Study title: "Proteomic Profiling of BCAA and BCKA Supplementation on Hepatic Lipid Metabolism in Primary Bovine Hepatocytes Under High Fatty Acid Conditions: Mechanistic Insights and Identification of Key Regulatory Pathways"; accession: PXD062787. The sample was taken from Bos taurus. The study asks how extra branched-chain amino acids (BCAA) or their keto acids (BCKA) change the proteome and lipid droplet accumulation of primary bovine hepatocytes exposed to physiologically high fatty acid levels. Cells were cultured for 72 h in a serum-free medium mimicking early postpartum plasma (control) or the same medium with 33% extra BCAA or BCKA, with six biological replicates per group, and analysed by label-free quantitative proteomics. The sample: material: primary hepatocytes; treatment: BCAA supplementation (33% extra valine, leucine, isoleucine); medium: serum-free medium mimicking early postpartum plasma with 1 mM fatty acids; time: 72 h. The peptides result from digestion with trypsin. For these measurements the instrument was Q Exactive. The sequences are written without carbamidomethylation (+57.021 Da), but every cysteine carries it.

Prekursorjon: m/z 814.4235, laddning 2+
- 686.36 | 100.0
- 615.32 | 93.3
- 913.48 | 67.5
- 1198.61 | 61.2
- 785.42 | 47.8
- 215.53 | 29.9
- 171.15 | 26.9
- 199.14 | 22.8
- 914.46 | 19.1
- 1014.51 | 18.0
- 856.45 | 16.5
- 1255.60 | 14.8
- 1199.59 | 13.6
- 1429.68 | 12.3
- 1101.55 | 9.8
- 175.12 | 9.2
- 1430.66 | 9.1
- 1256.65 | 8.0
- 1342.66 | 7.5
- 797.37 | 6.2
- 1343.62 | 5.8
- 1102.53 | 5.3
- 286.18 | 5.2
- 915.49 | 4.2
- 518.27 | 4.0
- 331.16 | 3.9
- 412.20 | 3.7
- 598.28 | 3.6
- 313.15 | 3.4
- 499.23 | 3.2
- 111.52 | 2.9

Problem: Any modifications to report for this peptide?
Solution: No modifications to list.

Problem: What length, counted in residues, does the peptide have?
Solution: Number of residues: 18.

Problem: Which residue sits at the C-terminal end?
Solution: The residue is arginine (R).

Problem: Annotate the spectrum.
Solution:
175.12: y1
518.27: y5
615.32: y6
686.36: y7
785.42: y8
856.45: y9
913.48: y10
1014.51: y11
1101.55: y12
1198.61: y13
1342.66: y15
1429.68: y16
199.14: b2
286.18: b3
171.15: a2
331.16: int(VSSG)

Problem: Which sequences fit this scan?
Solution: VVSSGPSTGAVAPANSAR - very strong

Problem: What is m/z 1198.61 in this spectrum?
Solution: m/z 1198.61 is labelled y13, which refers to the last 13 residues (PSTGAVAPANSAR), charge 1+.

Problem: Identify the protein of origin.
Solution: PDZ and LIM domain 5 (PDLIM5, G3MY19), residues 404 to 421.

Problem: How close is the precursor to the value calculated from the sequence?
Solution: Expected m/z 814.4236; deviation -0.1 ppm.

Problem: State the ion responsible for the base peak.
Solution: The peak at m/z 686.36 is the ion y7, which here means the last 7 residues (APANSAR), charge 1+.